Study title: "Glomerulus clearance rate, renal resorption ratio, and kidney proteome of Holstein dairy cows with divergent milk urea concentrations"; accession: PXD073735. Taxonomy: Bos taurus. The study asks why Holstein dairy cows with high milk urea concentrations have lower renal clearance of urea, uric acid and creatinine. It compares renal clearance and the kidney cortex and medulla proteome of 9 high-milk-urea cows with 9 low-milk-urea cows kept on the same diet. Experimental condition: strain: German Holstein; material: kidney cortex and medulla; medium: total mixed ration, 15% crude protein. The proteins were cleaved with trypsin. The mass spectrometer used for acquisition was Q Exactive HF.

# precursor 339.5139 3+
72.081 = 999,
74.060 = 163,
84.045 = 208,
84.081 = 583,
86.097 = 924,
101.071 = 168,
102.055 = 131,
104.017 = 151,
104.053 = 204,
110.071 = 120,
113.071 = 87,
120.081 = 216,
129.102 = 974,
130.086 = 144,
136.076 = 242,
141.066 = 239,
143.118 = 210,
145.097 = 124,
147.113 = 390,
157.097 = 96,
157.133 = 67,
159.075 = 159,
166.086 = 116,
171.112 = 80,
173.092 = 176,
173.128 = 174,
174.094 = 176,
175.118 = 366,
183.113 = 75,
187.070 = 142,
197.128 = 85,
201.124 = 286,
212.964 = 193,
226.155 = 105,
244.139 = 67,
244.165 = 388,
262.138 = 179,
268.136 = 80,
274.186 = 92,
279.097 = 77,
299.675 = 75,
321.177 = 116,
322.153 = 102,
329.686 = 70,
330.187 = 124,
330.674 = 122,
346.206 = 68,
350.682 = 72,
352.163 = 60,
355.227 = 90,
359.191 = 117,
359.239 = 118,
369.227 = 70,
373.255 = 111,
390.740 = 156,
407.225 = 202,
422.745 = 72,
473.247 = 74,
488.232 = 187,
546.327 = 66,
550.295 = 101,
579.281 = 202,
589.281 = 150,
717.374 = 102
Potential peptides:
  ADIKTPEDK	0.99
PTMs: none
Chemical formula: C43H73N11O17
Monoisotopic mass: 1015.5186 Da
Matched intensity: 41%
Bond coverage: 7 of 8
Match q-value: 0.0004
Protein: ATP synthase F(1) complex subunit gamma, mitochondrial (ATP5F1C, P05631)
Residues: 80-88
Observed mass: 1015.520 Da
Residues whose order the peaks leave open: P6-E7
Assigned peaks:
- y1-H2O, 129.102
- imm(L/I), 86.097
- imm(K-NH3), 84.081
- y1, 147.113
- imm(E-H2O), 84.045
- y7-NH3^2, 407.225
- y4, 488.232
- y2, 262.138
- y1^2, 74.060
- a2, 159.075
- y5, 589.281
- y1-NH3, 130.086
- b2, 187.070
- imm(E), 102.055
- y6^2, 359.191
- y6, 717.374
- y8^2, 473.247
- y6-NH3^2, 350.682